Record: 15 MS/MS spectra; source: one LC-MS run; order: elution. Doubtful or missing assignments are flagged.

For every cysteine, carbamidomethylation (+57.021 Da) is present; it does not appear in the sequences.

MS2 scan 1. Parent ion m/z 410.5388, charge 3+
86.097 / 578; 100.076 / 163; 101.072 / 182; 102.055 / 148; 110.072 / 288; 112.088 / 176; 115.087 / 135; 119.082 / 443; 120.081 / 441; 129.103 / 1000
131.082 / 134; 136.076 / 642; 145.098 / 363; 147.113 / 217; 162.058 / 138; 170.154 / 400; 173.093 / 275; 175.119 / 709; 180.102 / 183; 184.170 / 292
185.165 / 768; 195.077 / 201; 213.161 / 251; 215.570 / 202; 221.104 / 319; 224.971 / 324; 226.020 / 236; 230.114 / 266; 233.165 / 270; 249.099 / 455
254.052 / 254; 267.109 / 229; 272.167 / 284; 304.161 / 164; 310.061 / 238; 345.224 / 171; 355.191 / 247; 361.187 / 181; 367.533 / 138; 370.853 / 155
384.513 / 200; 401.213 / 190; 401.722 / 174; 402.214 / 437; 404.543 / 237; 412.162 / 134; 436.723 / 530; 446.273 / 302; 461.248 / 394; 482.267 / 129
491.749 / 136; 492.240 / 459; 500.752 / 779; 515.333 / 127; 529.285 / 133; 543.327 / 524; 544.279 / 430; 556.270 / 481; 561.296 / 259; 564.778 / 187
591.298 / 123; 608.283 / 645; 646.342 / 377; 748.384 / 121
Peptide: TQQYYGTGRR
ID confidence: firm, 99%
Ions assigned: 101.072 -> imm(Q), 112.088 -> imm(R-NH3), 136.076 -> imm(Y), 175.119 -> y1, 230.114 -> b2, 355.191 -> y6²⁺, 436.723 -> y7²⁺, 491.749 -> y8-H2O²⁺, 492.240 -> y8-NH3²⁺, 500.752 -> y8²⁺, 529.285 -> y5-NH3, 556.270 -> y9-NH3²⁺, 564.778 -> y9²⁺

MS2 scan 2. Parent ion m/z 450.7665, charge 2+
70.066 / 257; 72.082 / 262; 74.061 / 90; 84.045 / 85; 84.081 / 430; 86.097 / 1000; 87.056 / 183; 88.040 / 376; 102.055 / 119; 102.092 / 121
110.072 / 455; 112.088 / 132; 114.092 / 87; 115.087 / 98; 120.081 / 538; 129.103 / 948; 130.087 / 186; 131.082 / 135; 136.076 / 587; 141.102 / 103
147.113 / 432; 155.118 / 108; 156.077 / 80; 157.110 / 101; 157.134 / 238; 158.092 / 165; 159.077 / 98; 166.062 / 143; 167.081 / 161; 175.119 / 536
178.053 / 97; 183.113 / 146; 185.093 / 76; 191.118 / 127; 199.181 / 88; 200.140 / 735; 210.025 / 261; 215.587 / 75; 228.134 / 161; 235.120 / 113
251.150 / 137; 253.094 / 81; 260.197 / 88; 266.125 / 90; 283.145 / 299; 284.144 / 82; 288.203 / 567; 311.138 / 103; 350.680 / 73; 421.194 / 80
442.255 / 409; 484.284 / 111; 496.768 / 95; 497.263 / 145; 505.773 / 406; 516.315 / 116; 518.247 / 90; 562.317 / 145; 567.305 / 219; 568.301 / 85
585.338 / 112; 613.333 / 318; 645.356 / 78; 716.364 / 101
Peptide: LAR(me)EELR
ID confidence: speculative, 10%
Alternatives: IAR(me)EEIR (speculative, 10%); LAR(me)EEIR (speculative, 10%); something unlisted (fair, 70%)
The sequence fits with Ile and with Leu.
Ions assigned, assuming the first: 84.045 -> imm(E-H2O), 86.097 -> imm(L/I), 102.055 -> imm(E), 112.088 -> imm(R-NH3), 157.110 -> y1-H2O, 157.134 -> a2, 158.092 -> y1-NH3, 175.119 -> y1, 288.203 -> y2, 442.255 -> precursor-NH3²⁺, 484.284 -> b4, 585.338 -> a5, 613.333 -> b5

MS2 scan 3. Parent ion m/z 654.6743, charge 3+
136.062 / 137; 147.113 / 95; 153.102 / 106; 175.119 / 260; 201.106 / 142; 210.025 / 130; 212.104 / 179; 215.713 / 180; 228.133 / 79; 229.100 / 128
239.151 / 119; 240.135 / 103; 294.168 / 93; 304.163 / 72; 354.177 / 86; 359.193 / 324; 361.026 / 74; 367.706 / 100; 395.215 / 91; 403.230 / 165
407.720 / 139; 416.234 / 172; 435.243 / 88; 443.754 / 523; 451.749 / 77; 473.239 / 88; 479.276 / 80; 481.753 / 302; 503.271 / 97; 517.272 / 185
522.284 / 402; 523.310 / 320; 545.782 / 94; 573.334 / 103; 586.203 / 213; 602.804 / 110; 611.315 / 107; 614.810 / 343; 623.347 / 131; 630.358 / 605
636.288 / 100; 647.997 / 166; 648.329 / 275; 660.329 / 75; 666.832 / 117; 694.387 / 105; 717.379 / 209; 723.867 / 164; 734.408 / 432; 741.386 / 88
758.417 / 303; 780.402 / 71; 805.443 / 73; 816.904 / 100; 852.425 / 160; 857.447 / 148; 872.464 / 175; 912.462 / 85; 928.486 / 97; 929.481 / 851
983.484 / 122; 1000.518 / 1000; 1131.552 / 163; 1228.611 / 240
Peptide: RHTKPNPMAGNQGGIVER
ID confidence: firm, 99%
Ions assigned: 175.119 -> y1, 201.106 -> internal PM-CO, 212.104 -> internal PN, 228.133 -> internal GGI, 229.100 -> internal PM, 294.168 -> b2, 304.163 -> y2, 359.193 -> b6-NH3²⁺, 367.706 -> b6²⁺, 395.215 -> b3, 403.230 -> y3, 407.720 -> b7-NH3²⁺, 416.234 -> b7²⁺, 473.239 -> b8-NH3²⁺, 481.753 -> b8²⁺, 517.272 -> b9²⁺, 523.310 -> b4, 545.782 -> b10²⁺, 573.334 -> y5, 602.804 -> b11²⁺, 614.810 -> y12²⁺, 630.358 -> y6, 666.832 -> b12²⁺, 717.379 -> b6-NH3, 734.408 -> b6, 741.386 -> y7-NH3, 758.417 -> y7, 780.402 -> b15²⁺, 872.464 -> y8, 912.462 -> y9-NH3, 929.481 -> y9, 983.484 -> y10-NH3, 1000.518 -> y10, 1131.552 -> y11, 1228.611 -> y12

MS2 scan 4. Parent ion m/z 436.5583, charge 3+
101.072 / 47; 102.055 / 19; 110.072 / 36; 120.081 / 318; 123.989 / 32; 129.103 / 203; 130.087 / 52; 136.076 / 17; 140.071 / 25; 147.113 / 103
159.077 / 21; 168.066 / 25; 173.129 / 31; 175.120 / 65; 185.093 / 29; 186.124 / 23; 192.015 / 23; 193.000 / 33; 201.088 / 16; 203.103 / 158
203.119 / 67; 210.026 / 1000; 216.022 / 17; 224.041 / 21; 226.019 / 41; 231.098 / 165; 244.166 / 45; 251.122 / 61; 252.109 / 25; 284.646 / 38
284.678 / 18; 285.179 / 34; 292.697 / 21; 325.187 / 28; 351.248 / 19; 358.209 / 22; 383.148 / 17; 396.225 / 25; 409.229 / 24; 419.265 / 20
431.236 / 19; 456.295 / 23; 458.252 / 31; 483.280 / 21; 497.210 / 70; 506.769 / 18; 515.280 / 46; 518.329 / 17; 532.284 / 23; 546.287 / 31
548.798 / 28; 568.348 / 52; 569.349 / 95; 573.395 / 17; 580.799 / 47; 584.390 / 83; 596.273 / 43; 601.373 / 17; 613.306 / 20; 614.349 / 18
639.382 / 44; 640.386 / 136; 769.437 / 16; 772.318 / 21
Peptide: FMNHLM(ox)VSGKK
ID confidence: firm, 98%
Ions assigned: 110.072 -> imm(H), 120.081 -> imm(F), 129.103 -> y1-H2O, 130.087 -> y1-NH3, 147.113 -> y1, 251.122 -> a2, 419.265 -> y4, 458.252 -> y8²⁺, 483.280 -> y9-CH4SO²⁺, 506.769 -> y9-NH3²⁺, 515.280 -> y9²⁺, 518.329 -> y5, 548.798 -> y10-CH4SO²⁺, 580.799 -> y10²⁺, 772.318 -> b6-H2O

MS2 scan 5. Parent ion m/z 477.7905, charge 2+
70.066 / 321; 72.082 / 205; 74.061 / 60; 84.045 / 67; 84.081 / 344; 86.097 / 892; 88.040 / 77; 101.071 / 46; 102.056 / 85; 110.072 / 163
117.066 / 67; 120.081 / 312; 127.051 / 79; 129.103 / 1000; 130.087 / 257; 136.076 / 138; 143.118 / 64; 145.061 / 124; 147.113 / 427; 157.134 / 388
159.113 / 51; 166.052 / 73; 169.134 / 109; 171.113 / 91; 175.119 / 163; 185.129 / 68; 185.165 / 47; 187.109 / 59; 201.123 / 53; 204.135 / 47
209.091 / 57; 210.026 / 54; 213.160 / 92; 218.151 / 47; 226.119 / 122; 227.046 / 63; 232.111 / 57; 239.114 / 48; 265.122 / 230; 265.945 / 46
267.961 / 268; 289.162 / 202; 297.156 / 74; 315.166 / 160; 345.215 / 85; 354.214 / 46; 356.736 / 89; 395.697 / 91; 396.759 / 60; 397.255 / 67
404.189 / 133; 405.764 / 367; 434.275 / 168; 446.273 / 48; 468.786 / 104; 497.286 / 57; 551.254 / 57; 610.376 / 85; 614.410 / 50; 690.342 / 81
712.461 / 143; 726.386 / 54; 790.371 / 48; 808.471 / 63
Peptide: SGHTLK(me)IGK
ID confidence: tentative, 40%
Alternatives: something unlisted (tentative, 60%)
Ions assigned: 74.061 -> imm(T), 84.081 -> imm(K-NH3), 86.097 -> imm(L/I), 110.072 -> imm(H), 117.066 -> a2, 127.051 -> b2-H2O, 129.103 -> y1-H2O, 130.087 -> y1-NH3, 145.061 -> b2, 147.113 -> y1, 187.109 -> y2-NH3, 204.135 -> y2, 396.759 -> y7-H2O²⁺, 397.255 -> y7-NH3²⁺, 405.764 -> y7²⁺, 434.275 -> y8²⁺, 468.786 -> precursor-H2O²⁺, 808.471 -> b8

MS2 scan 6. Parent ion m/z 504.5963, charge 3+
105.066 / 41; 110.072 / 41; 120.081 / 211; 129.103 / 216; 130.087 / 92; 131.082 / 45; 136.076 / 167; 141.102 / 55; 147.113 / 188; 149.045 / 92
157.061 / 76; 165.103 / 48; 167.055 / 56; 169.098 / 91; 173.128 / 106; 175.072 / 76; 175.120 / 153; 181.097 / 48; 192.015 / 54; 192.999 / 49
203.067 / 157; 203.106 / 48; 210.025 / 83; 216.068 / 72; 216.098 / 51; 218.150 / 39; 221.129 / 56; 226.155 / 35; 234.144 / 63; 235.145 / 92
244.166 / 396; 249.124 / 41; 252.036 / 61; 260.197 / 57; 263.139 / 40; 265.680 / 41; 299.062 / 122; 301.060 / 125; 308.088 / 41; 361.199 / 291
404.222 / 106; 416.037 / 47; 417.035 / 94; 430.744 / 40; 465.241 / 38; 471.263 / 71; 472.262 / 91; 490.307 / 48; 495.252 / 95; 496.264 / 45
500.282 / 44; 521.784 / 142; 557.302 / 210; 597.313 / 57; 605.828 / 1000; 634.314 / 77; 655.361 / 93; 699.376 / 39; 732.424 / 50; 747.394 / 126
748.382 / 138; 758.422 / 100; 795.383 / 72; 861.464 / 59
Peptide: SDVPALQACPQR(me)R
ID confidence: good, 95%
Ions assigned: 175.072 -> a2, 175.120 -> y1, 203.067 -> b2, 404.222 -> y10³⁺, 465.241 -> y7²⁺, 521.784 -> y8²⁺, 557.302 -> y9²⁺, 597.313 -> y10-NH3²⁺, 605.828 -> y10²⁺, 655.361 -> y11²⁺

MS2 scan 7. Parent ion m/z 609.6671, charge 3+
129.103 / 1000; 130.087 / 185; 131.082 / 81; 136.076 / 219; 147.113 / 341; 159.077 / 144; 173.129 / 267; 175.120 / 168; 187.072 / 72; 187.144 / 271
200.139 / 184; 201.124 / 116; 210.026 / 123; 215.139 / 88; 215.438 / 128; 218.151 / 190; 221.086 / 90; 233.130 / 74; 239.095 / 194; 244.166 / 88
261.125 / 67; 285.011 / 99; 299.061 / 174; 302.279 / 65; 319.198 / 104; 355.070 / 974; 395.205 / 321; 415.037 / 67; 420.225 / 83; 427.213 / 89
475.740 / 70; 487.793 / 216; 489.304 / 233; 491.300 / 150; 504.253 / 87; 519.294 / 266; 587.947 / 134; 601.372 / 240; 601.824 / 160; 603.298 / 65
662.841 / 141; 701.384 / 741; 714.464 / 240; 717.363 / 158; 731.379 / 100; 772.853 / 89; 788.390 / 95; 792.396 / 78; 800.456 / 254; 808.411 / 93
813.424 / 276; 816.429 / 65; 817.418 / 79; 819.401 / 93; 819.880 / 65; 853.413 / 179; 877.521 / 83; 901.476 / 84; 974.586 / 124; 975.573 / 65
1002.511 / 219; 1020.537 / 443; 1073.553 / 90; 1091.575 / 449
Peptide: SKGHSLQDPYLNALRK
ID confidence: good, 90%
Ions assigned: 129.103 -> y1-H2O, 130.087 -> y1-NH3, 136.076 -> imm(Y), 147.113 -> y1, 200.139 -> y3-NH3²⁺, 427.213 -> b8²⁺, 475.740 -> b9²⁺, 487.793 -> y8²⁺, 601.372 -> y5, 714.464 -> y6, 853.413 -> b8, 877.521 -> y7, 974.586 -> y8

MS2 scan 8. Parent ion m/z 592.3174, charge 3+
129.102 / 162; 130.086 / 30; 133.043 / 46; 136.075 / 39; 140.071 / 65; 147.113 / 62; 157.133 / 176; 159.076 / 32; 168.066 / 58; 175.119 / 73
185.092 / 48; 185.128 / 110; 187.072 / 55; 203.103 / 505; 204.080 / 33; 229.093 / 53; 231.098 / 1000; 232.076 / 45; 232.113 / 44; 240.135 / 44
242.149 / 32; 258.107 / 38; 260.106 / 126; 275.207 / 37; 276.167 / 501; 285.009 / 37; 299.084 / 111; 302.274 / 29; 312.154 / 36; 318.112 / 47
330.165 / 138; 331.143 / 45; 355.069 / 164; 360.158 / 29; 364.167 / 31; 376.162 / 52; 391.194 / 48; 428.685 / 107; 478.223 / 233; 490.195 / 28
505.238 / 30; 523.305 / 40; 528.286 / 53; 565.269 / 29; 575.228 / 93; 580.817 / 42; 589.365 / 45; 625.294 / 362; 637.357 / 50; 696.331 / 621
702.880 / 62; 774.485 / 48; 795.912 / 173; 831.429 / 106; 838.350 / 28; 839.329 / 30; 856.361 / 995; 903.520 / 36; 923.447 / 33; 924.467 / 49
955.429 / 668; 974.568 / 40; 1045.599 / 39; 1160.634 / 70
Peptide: LAGEMLDAAEGKGSAVKK
ID confidence: good, 90%
Ions assigned: 129.102 -> y1-H2O, 130.086 -> y1-NH3, 147.113 -> y1, 157.133 -> a2, 185.128 -> b2, 242.149 -> b3, 275.207 -> y2, 523.305 -> y11²⁺, 580.817 -> y12²⁺, 589.365 -> y6, 637.357 -> y13²⁺, 702.880 -> y14²⁺, 774.485 -> y8, 795.912 -> y16²⁺, 831.429 -> y17²⁺, 903.520 -> y9, 974.568 -> y10, 1045.599 -> y11, 1160.634 -> y12
Likely interfering peptide: TEVCAFSDTR (2+, m/z 593.26): 175.119 -> y1, 231.098 -> b2, 276.167 -> y2, 330.165 -> b3, 391.194 -> y3, 478.223 -> y4, 490.195 -> b4, 625.294 -> y5, 696.331 -> y6, 856.361 -> y7, 955.429 -> y8

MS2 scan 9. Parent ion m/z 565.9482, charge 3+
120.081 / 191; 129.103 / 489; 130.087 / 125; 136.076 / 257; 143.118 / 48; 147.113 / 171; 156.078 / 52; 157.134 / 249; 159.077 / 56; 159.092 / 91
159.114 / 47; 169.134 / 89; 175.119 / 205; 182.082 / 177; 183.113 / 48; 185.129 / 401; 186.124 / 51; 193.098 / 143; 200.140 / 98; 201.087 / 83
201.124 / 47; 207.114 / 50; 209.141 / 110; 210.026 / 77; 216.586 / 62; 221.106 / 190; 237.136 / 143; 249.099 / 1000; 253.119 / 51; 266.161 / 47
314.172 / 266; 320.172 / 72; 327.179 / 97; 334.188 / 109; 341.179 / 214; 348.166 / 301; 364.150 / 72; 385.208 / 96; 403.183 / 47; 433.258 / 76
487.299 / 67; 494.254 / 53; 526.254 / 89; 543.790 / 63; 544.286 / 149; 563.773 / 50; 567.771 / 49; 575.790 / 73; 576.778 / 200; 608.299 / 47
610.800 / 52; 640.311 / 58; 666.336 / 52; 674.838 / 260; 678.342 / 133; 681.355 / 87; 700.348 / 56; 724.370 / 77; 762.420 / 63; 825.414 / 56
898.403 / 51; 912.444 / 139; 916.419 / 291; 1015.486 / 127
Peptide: (pyro)-QHVPVHVSEEMVGHK
ID confidence: firm, 99%
Ions assigned: 129.103 -> y1-H2O, 130.087 -> y1-NH3, 147.113 -> y1, 209.141 -> internal HV-CO, 221.106 -> a2, 237.136 -> internal HV, 249.099 -> b2, 266.161 -> y2-H2O, 320.172 -> a3, 334.188 -> internal HVP, 341.179 -> b6²⁺, 348.166 -> b3, 433.258 -> internal HVPV, 544.286 -> b5, 567.771 -> y10-H2O²⁺, 576.778 -> y10²⁺, 674.838 -> y12²⁺, 681.355 -> b6, 700.348 -> y6, 724.370 -> y13²⁺, 898.403 -> y8-H2O, 916.419 -> y8, 1015.486 -> y9

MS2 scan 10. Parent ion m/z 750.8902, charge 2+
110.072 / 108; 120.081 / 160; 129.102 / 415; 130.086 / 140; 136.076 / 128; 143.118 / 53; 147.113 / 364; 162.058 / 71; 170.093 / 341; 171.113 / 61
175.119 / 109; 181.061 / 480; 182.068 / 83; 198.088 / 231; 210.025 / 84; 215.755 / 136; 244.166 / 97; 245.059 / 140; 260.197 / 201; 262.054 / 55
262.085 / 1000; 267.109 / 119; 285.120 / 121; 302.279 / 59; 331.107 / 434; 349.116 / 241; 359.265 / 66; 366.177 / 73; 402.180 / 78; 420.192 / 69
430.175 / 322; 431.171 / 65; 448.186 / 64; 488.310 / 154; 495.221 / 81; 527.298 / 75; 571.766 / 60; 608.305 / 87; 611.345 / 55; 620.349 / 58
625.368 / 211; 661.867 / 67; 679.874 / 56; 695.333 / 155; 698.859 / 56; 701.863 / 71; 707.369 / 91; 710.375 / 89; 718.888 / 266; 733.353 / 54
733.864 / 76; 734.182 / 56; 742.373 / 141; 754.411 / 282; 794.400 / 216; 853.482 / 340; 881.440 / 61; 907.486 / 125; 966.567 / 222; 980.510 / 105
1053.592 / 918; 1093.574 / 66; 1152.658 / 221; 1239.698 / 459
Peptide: NM(ox)SVSLVEHEVIK
ID confidence: firm, 99%
Ions assigned: 110.072 -> imm(H), 129.102 -> y1-H2O, 130.086 -> y1-NH3, 147.113 -> y1, 198.088 -> b2-CH4SO, 245.059 -> b2-NH3, 260.197 -> y2, 262.085 -> b2, 267.109 -> internal EH, 285.120 -> b3-CH4SO, 331.107 -> b3-H2O, 349.116 -> b3, 359.265 -> y3, 366.177 -> internal VEH, 420.192 -> a4, 430.175 -> b4-H2O, 448.186 -> b4, 488.310 -> y4, 495.221 -> internal VEHE, 527.298 -> y9²⁺, 571.766 -> b10²⁺, 611.345 -> y11-H2O²⁺, 620.349 -> y11²⁺, 625.368 -> y5, 718.888 -> precursor-CH4SO²⁺, 742.373 -> precursor-NH3²⁺, 754.411 -> y6, 853.482 -> y7, 966.567 -> y8, 1053.592 -> y9, 1152.658 -> y10, 1239.698 -> y11

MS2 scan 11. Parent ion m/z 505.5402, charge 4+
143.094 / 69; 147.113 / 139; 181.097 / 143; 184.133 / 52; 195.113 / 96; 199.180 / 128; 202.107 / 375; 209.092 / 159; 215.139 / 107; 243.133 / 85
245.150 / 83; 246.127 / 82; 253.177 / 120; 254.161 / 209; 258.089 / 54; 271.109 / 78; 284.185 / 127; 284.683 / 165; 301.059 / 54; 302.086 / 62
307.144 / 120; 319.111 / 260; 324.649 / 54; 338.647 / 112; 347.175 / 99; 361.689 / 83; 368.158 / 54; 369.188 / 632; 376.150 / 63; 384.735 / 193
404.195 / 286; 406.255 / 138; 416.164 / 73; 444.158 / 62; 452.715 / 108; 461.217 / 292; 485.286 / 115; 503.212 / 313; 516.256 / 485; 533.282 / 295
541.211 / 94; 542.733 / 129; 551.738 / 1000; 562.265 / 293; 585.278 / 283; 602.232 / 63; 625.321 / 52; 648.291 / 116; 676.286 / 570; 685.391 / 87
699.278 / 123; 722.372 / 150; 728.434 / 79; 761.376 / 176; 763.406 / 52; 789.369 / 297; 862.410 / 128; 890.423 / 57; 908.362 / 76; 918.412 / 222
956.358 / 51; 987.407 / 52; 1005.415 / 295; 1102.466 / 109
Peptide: ILTGDKVKVELTPYDLSK
ID confidence: tentative, 60%
Alternatives: something unlisted (tentative, 40%)
Ions assigned: 147.113 -> y1, 199.180 -> a2, 361.689 -> y6²⁺, 533.282 -> y9²⁺, 625.321 -> y5, 722.372 -> y6

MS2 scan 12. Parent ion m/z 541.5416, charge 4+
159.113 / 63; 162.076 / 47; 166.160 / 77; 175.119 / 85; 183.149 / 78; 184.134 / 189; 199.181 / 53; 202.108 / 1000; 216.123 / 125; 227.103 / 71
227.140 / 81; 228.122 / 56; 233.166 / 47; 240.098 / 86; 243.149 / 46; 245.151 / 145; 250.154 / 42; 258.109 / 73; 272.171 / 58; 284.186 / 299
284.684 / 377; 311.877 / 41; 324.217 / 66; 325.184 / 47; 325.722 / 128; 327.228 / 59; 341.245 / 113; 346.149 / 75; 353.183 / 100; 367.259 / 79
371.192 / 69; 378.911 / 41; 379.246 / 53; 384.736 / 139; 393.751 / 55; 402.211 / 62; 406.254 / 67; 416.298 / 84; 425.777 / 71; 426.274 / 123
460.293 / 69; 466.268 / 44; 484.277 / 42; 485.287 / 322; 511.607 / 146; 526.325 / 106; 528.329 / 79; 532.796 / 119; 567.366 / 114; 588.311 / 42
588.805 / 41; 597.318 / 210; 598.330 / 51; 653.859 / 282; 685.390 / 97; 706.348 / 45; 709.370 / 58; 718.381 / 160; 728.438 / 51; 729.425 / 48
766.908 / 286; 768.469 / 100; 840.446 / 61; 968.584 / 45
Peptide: EQIIFPEIEYDKVDR(me)VR
ID confidence: tentative, 55%
Alternatives: EQIIFPEIEYDK(me)VDRVR (tentative, 40%)
The site of the modification is ambiguous.
Ions assigned, assuming the first: 175.119 -> y1, 240.098 -> b2-H2O, 258.109 -> b2, 353.183 -> b3-H2O, 371.192 -> b3, 393.751 -> y6²⁺, 466.268 -> b4-H2O, 484.277 -> b4, 511.607 -> y12³⁺, 532.796 -> y8²⁺, 588.311 -> y9-H2O²⁺, 588.805 -> y9-NH3²⁺, 597.318 -> y9²⁺, 598.330 -> y14³⁺, 653.859 -> y10²⁺, 709.370 -> y11-H2O²⁺, 718.381 -> y11²⁺, 766.908 -> y12²⁺, 840.446 -> y13²⁺

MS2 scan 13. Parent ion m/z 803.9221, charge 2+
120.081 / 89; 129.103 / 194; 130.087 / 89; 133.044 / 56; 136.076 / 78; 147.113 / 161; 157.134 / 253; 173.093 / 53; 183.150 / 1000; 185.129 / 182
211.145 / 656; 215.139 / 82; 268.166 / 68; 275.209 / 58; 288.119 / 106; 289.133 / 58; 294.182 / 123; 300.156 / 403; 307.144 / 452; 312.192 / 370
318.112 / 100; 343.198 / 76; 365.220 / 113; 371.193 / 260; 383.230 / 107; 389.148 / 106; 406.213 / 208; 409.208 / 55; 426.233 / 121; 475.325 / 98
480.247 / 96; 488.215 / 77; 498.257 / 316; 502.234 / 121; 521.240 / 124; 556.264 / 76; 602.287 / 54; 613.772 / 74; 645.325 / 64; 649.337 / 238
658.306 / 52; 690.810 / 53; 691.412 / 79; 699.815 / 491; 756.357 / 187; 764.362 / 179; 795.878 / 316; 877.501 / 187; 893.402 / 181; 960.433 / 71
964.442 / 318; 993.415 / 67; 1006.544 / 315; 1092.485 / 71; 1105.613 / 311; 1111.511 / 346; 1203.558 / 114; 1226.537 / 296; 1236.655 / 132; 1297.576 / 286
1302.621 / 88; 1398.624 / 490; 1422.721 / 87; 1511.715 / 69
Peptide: ALDAMVESVTDSLKK
ID confidence: firm, 99%
Ions assigned: 129.103 -> y1-H2O, 130.087 -> y1-NH3, 147.113 -> y1, 157.134 -> a2, 185.129 -> b2, 275.209 -> y2, 300.156 -> b3, 318.112 -> internal DAM, 343.198 -> a4, 371.193 -> b4, 475.325 -> y4, 502.234 -> b5, 877.501 -> y8, 1006.544 -> y9, 1105.613 -> y10, 1236.655 -> y11, 1422.721 -> y13

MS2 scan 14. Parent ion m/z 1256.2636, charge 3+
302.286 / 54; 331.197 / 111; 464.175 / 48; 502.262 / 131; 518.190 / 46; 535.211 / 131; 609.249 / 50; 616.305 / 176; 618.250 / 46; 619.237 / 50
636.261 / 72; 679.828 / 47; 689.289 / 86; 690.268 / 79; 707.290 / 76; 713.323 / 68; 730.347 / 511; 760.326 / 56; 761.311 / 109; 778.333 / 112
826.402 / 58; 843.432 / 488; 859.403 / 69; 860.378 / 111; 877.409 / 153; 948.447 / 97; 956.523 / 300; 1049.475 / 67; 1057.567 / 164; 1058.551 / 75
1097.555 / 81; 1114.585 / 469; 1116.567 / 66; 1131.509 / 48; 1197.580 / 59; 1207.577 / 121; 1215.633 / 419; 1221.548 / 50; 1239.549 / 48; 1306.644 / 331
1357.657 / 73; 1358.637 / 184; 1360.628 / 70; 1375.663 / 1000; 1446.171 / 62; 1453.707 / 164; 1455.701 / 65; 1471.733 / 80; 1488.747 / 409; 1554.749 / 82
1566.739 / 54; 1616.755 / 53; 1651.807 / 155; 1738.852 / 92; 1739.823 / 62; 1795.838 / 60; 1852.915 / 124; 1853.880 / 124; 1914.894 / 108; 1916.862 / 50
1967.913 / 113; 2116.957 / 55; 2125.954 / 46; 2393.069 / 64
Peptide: AYDNATAAVAKMVFTSSADGGSYICTGTLLNNGNSPK
ID confidence: firm, 99%
Ions assigned: 331.197 -> y3, 464.175 -> b4, 502.262 -> y5, 518.190 -> b5-NH3, 535.211 -> b5, 616.305 -> y6, 618.250 -> b6-H2O, 619.237 -> b6-NH3, 636.261 -> b6, 679.828 -> y13-NH3²⁺, 689.289 -> b7-H2O, 690.268 -> b7-NH3, 707.290 -> b7, 713.323 -> y7-NH3, 730.347 -> y7, 760.326 -> b8-H2O, 761.311 -> b8-NH3, 778.333 -> b8, 826.402 -> y15²⁺, 843.432 -> y8, 859.403 -> b9-H2O, 860.378 -> b9-NH3, 877.409 -> b9, 948.447 -> b10, 956.523 -> y9, 1049.475 -> b22-H2O²⁺, 1057.567 -> y10, 1097.555 -> y11-NH3, 1114.585 -> y11, 1131.509 -> b23-NH3²⁺, 1207.577 -> b12, 1215.633 -> y12, 1306.644 -> b13, 1357.657 -> y13-H2O, 1358.637 -> y13-NH3, 1375.663 -> y13, 1453.707 -> b14, 1471.733 -> y14-NH3, 1488.747 -> y14, 1554.749 -> b15, 1616.755 -> y32²⁺, 1651.807 -> y15, 1738.852 -> y16, 1795.838 -> y17, 1852.915 -> y18, 1914.894 -> b19, 1967.913 -> y19, 2125.954 -> y21

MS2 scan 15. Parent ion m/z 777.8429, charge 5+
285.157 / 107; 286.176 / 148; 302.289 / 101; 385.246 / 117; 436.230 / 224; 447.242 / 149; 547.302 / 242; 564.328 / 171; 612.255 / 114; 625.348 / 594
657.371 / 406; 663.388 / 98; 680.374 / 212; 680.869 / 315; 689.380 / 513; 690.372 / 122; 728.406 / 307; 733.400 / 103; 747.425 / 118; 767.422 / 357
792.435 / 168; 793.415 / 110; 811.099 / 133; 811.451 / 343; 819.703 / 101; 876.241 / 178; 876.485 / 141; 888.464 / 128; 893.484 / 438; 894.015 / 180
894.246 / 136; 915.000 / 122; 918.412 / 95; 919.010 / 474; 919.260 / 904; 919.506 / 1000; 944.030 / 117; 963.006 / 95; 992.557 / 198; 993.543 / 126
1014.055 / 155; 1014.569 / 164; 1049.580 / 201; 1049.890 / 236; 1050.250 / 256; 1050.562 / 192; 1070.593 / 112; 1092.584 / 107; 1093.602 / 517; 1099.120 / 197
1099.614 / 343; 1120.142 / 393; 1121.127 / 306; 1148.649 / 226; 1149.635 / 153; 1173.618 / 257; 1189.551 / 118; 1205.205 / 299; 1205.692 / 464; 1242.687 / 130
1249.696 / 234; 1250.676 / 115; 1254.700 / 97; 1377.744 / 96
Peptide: LVTAIIKPFKLDDVREALSEIGVQGVTVTEVKGFGR
ID confidence: good, 90%
Ions assigned: 285.157 -> internal GVQ, 286.176 -> internal TAI, 385.246 -> b4, 436.230 -> y4, 447.242 -> y8²⁺, 547.302 -> y10²⁺, 564.328 -> y5, 625.348 -> y12²⁺, 663.388 -> y6, 680.374 -> y13-H2O²⁺, 680.869 -> y13-NH3²⁺, 689.380 -> y13²⁺, 767.422 -> y15²⁺, 792.435 -> y7, 811.099 -> y23³⁺, 893.484 -> y8, 992.557 -> y9, 1049.580 -> y29³⁺, 1093.602 -> y10, 1120.142 -> b20²⁺, 1205.205 -> b22²⁺, 1249.696 -> y12, 1377.744 -> y13

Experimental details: Digest: trypsin. Precursors were fragmented using HCD; instrument: Q Exactive HF-X.